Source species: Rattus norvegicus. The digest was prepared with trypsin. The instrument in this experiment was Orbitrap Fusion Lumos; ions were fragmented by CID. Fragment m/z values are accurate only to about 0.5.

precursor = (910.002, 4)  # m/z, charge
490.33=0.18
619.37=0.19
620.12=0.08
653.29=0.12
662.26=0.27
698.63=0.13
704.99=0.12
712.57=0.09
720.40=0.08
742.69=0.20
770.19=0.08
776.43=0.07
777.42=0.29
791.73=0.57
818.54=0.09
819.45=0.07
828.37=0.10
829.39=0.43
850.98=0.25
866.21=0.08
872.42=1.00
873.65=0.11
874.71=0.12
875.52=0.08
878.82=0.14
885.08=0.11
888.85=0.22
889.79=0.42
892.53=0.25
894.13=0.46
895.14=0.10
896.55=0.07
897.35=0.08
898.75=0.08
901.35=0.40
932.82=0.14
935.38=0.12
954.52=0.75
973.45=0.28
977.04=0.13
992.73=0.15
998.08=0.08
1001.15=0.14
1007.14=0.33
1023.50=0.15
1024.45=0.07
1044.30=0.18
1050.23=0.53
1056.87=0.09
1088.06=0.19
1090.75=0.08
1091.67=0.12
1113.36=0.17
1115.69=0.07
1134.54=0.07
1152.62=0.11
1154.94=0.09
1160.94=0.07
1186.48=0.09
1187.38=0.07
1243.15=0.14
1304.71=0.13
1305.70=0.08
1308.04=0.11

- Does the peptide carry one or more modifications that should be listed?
  Yes, this peptide carries a TMT 6/10/11-plex tag on the N-terminus, a TMT 6/10/11-plex tag on K1, a TMT 6/10/11-plex tag on K9, oxidation on M14 and a TMT 6/10/11-plex tag on K23.

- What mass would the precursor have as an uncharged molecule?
  Neutral mass = 4 × (m/z − 1.00728) = 3635.979 Da.

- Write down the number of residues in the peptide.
  It has 23 residues.

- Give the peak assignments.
  y2 (490.33), y3 (619.37), y4 (720.40), y5 (777.42), y6 (892.53), y7 (1023.50), y8 (1152.62), y13++ (885.08), b9++ (878.82), b10++ (935.38), b11++ (992.73), b12++ (1056.87), b13++ (1113.36), b14+++ (791.73), b15+++ (829.39), b16++ (1308.04), b16+++ (872.42), b18+++ (954.52), b20+++ (1007.14), b21+++ (1050.23), y8-H2O (1134.54), b4-NH3 (896.55), y7 isotope (1024.45)

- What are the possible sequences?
  - [+229.1629]-K[+229.1629]LNVVEQEK[+229.1629]IDQLM[+15.9949]IEMDGTENK[+229.1629] 99%

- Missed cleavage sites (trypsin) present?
  The missed-cleavage count is 2, with no cut after K1 and K9.

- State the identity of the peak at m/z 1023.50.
  What appears at m/z 1023.50 is y7, namely the last 7 residues (MDGTENK), charge 1+.

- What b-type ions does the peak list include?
  b9, b10, b11, b12, b13, b14, b15, b16, b18, b20 and b21.